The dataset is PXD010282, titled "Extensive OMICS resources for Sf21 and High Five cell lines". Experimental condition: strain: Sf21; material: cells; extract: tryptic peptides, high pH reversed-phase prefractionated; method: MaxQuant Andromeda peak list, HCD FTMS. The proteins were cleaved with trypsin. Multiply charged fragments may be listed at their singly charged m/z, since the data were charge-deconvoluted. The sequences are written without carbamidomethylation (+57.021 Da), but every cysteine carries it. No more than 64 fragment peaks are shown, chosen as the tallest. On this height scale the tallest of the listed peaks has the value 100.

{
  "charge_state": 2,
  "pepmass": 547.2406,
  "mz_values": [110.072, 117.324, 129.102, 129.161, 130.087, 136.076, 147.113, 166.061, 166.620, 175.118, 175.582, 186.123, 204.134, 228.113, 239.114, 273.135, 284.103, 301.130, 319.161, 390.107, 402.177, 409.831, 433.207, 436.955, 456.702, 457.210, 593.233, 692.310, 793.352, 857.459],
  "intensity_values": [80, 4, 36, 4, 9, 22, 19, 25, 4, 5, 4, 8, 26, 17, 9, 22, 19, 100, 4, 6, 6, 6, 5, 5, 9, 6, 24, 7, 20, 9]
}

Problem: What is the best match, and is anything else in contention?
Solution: {"YHTVCNDGK": 0.99}

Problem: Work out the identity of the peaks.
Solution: 147.113 -> y1+, 204.134 -> y2+, 319.161 -> y3+, 433.207 -> y4+, 593.233 -> y5+, 692.310 -> y6+, 793.352 -> y7+, 301.130 -> b2+, 402.177 -> b3+, 129.102 -> y1-H2O+, 130.087 -> y1-NH3+, 186.123 -> y2-H2O+, 456.702 -> y8-H2O++, 273.135 -> a2+, 239.114 -> int(HT), 390.107 -> int(CND), 110.072 -> immonium H, 136.076 -> immonium Y

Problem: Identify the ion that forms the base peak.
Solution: That peak, m/z 301.130, is b2+: the first 2 residues (YH), charge 1+.

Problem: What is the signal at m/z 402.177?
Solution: The ion at m/z 402.177 is b3+, corresponding to the first 3 residues (YHT), charge 1+.

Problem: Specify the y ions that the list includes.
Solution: y1, y2, y3, y4, y5, y6 and y7.

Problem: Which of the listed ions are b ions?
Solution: b2 and b3.